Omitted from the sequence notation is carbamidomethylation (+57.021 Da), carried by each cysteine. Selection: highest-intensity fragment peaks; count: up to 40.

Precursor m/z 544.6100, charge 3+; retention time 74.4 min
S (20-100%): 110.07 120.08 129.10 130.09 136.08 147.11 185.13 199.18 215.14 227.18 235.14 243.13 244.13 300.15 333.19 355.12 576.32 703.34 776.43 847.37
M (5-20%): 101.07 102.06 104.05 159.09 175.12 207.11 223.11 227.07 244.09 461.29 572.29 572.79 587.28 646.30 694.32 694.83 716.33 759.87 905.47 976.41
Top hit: IIEDQQESLN[Deamidated]KWK, probability 90%
Modifications: deamidation on N10; Calculated monoisotopic mass: 1630.8203 Da; Precursor mass error: -7.4 ppm; Explained intensity: 58%; Cleavages seen: 8 of 12; From protein: Lupus La protein (SSB, P05455); Location: 318-330; Organism: Homo sapiens; Neutral mass: 1630.808 Da
Peak annotations: 101.07 is Imm-Q, 102.06 is Imm-E, 129.10 is y1-H2O, 130.09 is y1-NH3, 147.11 is y1, 159.09 is Imm-W, 199.18 is a2, 215.14 is internal-IE-CO, 227.18 is b2, 243.13 is internal-IE, 244.09 is internal-DQ, 244.13 is internal-N[Deamidated]K, 333.19 is y2, 461.29 is y3, 572.29 is y9-H2O^2, 572.79 is y9-NH3^2, 576.32 is y4, 694.32 is y11-H2O^2, 694.83 is y11-NH3^2, 703.34 is y11^2, 759.87 is y12^2, 776.43 is y6, 905.47 is y7

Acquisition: The origin of the sample is Homo sapiens. Conditions of this sample: material: prostate tissue, formalin-fixed paraffin-embedded; method: Super-SILAC spike-in standard, SAX fractionation, Q Exactive; extract: whole cell protein extract, FASP digest. Digest: trypsin. Tandem mass spectra were obtained by HCD.